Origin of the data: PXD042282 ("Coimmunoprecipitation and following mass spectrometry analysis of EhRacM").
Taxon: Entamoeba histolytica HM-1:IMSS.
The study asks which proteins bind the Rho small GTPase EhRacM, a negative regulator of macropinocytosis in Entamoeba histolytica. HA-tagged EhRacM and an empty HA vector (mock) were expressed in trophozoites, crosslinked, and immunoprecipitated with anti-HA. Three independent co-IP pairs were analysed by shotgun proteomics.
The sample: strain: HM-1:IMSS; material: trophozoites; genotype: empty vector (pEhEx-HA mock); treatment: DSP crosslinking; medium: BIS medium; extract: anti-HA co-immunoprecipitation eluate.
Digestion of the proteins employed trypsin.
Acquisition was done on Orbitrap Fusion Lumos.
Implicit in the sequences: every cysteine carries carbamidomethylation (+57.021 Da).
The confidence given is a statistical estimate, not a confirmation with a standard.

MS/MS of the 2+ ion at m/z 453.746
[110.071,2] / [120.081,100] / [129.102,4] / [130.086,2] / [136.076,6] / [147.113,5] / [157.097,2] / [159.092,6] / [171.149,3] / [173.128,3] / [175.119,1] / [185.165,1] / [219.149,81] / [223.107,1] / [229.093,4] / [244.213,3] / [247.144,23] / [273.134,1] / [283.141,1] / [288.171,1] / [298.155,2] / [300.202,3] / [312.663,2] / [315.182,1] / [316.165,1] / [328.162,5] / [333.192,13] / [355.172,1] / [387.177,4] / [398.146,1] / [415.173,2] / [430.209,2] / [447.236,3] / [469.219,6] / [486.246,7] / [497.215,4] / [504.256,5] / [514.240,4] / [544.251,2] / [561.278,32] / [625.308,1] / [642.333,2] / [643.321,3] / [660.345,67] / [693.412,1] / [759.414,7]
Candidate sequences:
* FVVGGNWK (0.99)
Chemical formula: C44H63N11O10
Calculated mass: 905.4759 Da
Explained intensity: 87%
Source protein: Triosephosphate isomerase (TPI, O02611)
Taxon: Entamoeba histolytica
Measured neutral mass: 905.477 Da
Residues the ladder does not order: none
Fragment ions: F immonium (120.081) | a2 (219.149) | y6 (660.345) | y5 (561.278) | b2 (247.144) | y2 (333.192) | y7 (759.414) | y4-H2O (486.246) | W immonium (159.092) | int VGGN (328.162) | y1 (147.113) | y4 (504.256) | int GGN (229.093) | y1-H2O (129.102) | y6-NH3 (643.321) | y3 (447.236) | y1-NH3 (130.086) | y5-NH3 (544.251) | int GGNW (415.173) | y3-NH3 (430.209) | int VG (157.097) | y2-NH3 (316.165) | y2-H2O (315.182)